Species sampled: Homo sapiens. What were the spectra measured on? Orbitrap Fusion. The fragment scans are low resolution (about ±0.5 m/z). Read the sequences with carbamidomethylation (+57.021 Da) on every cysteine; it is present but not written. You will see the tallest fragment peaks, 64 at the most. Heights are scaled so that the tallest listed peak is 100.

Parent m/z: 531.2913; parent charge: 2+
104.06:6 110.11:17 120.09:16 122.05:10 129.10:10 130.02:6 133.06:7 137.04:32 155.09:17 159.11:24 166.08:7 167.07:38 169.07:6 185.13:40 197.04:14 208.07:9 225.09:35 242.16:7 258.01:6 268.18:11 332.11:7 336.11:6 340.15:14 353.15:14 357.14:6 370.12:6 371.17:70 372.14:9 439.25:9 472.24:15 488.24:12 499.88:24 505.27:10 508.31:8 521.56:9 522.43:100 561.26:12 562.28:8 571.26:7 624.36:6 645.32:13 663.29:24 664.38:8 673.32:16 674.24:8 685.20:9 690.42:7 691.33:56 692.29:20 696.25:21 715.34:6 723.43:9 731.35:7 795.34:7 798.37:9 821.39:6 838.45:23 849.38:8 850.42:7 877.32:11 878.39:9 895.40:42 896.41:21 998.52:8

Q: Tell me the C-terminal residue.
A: R = arginine.

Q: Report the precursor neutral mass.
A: That works out to 1060.568 Da: (m/z − 1.00728) × 2.

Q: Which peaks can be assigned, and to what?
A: 185.13: y(1) +R[Label:13C(6)15N(4)]; 371.17: y(2) +W; 685.20: y(5) +QGE; 798.37: y(6) +L; 895.40: y(7) +P; 505.27: b(4); 562.28: b(5) +G; 691.33: b(6) +E; 877.32: b(7) +W; 167.07: y(1)-H2O; 353.15: y(2)-H2O; 488.24: b(4)-NH3; 673.32: b(6)-H2O; 849.38: a(7); 439.25: b(7)++ or y(7)-H2O++; 522.43: parent-H2O++; 159.11: imm. W; 372.14: y(2) isotope; 692.29: b(6) isotope; 896.41: y(7) isotope

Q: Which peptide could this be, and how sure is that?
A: {"R[Label:13C(6)15N(4)]PLQGEWR[Label:13C(6)15N(4)]": "very high"}

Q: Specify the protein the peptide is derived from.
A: RNA-binding protein 12B (RBM12B, Q8IXT5), residues 685 to 692.